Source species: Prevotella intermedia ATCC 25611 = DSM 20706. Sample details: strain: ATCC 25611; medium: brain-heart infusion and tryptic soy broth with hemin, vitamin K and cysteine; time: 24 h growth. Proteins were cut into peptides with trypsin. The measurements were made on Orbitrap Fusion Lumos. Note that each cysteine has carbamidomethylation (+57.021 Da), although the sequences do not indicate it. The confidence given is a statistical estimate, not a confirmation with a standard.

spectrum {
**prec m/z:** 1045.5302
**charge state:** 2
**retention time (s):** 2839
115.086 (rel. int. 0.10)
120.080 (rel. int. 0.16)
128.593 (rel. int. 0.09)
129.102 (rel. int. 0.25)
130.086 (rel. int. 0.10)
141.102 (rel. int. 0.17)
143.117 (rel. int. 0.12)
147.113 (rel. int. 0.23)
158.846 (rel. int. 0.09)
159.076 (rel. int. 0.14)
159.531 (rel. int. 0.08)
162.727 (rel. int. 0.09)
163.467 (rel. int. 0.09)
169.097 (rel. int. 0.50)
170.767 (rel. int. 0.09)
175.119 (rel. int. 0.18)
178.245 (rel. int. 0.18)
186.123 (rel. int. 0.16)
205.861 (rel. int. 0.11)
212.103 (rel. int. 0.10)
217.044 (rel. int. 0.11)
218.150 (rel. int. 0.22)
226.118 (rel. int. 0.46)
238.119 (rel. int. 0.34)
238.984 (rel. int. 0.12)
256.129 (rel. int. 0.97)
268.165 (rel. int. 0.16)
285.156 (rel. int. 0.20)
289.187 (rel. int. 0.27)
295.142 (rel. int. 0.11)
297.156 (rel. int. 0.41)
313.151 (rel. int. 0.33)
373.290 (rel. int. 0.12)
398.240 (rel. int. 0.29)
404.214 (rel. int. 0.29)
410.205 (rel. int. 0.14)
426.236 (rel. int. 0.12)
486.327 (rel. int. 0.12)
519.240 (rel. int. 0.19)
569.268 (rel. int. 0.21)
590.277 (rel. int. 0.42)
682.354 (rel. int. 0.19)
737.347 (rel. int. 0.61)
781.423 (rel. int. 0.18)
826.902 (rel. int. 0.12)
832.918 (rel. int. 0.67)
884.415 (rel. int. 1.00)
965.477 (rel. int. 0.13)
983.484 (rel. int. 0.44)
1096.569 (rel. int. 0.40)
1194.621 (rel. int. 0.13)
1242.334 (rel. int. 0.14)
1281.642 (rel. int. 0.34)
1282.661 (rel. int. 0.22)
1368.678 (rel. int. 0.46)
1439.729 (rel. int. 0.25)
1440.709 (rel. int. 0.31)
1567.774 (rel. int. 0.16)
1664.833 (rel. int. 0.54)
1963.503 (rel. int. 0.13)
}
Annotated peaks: 884.415: y8, 256.129: internal-PAS, 832.918: y17^2+, 737.347: y7, 1664.833: y17, 169.097: internal-PA, 1368.678: y13, 226.118: internal-PGA, 983.484: y9, 590.277: y6, 297.156: internal-PGAA, 1096.569: y10, 238.119: internal-PAS-H2O, 1281.642: y12, 313.151: internal-ASPG, 404.214: y4, 398.240: a5, 289.187: y3, 1439.729: y14, 129.102: y1-H2O, 147.113: y1, 218.150: y2, 519.240: y5, 141.102: internal-PA-CO, 120.080: imm F, 1567.774: y16, 268.165: b3, 159.076: internal-AS, 410.205: internal-PASPG, 965.477: y9-H2O, 143.117: a2, 426.236: b5, 295.142: internal-FF, 130.086: y1-NH3
Proposed peptide: GLPASPGAASGQIVFFADDAAK (high)
Intensity explained: 76%
Backbone bonds with an ion: 16 of 21
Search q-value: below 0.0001
Neutral mass: 2089.046 Da
Residues whose order the peaks leave open: G1-P3, A4-S5, G7-A8, G11-Q12